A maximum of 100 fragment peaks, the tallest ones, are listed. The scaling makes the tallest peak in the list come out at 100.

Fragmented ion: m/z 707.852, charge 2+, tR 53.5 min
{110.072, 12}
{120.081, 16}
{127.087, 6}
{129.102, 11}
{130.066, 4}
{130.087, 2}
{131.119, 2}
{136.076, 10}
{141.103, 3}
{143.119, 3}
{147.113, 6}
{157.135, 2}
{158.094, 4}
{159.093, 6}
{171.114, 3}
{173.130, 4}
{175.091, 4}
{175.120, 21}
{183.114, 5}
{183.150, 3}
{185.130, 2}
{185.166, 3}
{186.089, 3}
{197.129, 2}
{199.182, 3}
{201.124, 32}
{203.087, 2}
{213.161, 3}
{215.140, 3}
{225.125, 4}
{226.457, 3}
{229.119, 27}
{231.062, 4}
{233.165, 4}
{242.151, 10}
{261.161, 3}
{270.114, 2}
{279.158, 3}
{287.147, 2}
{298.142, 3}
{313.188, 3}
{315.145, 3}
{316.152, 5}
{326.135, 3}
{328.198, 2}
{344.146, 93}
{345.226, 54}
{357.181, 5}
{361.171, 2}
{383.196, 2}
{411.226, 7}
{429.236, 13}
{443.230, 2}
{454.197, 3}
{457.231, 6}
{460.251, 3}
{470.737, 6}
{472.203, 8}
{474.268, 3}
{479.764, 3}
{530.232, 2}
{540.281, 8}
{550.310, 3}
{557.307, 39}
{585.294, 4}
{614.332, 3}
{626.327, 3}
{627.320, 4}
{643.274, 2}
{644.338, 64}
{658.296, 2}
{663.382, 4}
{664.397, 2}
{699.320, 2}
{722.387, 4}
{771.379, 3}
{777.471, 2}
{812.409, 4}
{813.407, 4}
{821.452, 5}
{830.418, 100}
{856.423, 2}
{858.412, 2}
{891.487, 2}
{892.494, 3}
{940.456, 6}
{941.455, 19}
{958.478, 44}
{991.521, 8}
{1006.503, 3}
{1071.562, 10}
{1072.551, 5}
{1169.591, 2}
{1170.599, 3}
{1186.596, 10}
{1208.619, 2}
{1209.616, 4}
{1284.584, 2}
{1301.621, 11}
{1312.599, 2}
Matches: {"IDDLQWSPDGLR": "confident, 99%"}
Monoisotopic mass: 1413.6888 Da; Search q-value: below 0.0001; Precursor neutral mass: 1413.689 Da; Order not fixed by the main ion series: G10-L11
Peak assignments: {"143.119": "int(GL-28)", "158.094": "y1-17", "159.093": "Imm-W", "171.114": "int(GL)", "175.120": "y1", "201.124": "a2", "229.119": "b2", "231.062": "int(DD)", "242.151": "int(LQ)", "315.145": "int(QW)", "316.152": "a3", "326.135": "b3-18", "328.198": "y3-17", "344.146": "b3", "345.226": "y3", "357.181": "int(DLQ)", "383.196": "int(PDGL)", "429.236": "a4", "443.230": "y4-17", "457.231": "b4", "460.251": "y4", "470.737": "y8-18^2", "472.203": "int(DDLQ)", "540.281": "y5-17", "557.307": "y5", "585.294": "b5", "626.327": "y6-18", "644.338": "y6", "812.409": "y7-18", "813.407": "y7-18 13C", "830.418": "y7", "941.455": "y8-17", "958.478": "y8", "1071.562": "y9", "1186.596": "y10", "1284.584": "y11-17", "1301.621": "y11"}

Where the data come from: The proteins had been digested by trypsin. Frag. method: HCD.